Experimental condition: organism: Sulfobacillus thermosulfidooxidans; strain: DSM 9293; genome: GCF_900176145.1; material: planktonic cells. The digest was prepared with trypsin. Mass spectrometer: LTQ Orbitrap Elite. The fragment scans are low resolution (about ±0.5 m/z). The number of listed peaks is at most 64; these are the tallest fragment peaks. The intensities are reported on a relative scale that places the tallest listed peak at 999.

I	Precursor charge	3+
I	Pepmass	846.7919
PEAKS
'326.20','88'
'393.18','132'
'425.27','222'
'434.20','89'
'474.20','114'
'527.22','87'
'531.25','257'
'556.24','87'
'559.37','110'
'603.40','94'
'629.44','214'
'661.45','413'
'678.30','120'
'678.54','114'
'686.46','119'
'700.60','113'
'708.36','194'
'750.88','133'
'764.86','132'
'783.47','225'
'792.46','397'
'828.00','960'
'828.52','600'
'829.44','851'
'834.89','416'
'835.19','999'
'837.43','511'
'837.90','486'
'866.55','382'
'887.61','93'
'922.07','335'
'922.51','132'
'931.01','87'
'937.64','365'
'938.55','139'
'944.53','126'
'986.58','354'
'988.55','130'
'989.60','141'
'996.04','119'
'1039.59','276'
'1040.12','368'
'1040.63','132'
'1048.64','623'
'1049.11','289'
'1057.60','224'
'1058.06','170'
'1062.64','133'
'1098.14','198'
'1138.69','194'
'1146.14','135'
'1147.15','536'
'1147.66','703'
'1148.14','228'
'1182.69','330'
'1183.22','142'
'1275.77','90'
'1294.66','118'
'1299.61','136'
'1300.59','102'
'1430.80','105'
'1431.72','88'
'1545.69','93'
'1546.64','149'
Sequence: ILVVPLYPQYAAATTASTFDAVAR
P(correct): 90%
PTMs: none | Chemical formula: C118H184N28O34 | Monoisotopic mass: 2537.3530 Da | Error: +0.4 ppm | Matched intensity: 32% | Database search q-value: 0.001 | Residues the ladder does not order: I1-V3, P5-A13, S17-T18, D20-V22
Peak labels: {"828.00": "b16-H2O 2+", "1147.15": "b22 2+", "837.43": "b16 2+", "792.46": "b15-H2O 2+", "866.55": "y8", "937.64": "y9", "922.07": "b18-H2O 2+", "1182.69": "b23 2+", "531.25": "y5", "1057.60": "y20 2+", "425.27": "b4", "938.55": "y9 M+1", "750.88": "b14 2+", "678.30": "y6", "700.60": "b13 2+", "326.20": "b3", "931.01": "b18 2+"}